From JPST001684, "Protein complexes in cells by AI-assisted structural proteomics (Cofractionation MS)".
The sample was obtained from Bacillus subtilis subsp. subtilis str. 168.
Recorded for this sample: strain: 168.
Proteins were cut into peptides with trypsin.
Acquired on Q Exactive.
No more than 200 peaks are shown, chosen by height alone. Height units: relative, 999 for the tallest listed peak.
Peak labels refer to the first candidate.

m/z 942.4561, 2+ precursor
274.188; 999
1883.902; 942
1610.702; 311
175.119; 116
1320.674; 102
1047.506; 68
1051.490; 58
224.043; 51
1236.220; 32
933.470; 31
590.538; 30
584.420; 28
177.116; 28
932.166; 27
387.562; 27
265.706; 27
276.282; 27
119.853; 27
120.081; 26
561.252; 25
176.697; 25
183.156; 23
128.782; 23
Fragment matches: 120.08 is immonium F | 175.12 is y1 | 274.19 is y2 | 1051.49 is y8 | 1320.67 is y10 | 1610.70 is b13 | 1883.90 is p
Best hit: YGIDDIRHFYTNDVR [very likely, 90%]
PTMs: none; Elemental formula: C84H122N24O26; Calculated mass: 1882.8962 Da; Precursor error: +0.8 ppm; Bond coverage: 4 of 14; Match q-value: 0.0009; Protein: Phenylalanine--tRNA ligase alpha subunit (pheS, P17921); Protein's organism: Bacillus subtilis; Measured neutral mass: 1882.898 Da; Residues the ladder does not order: Y1-D5, I6-R7, H8-D13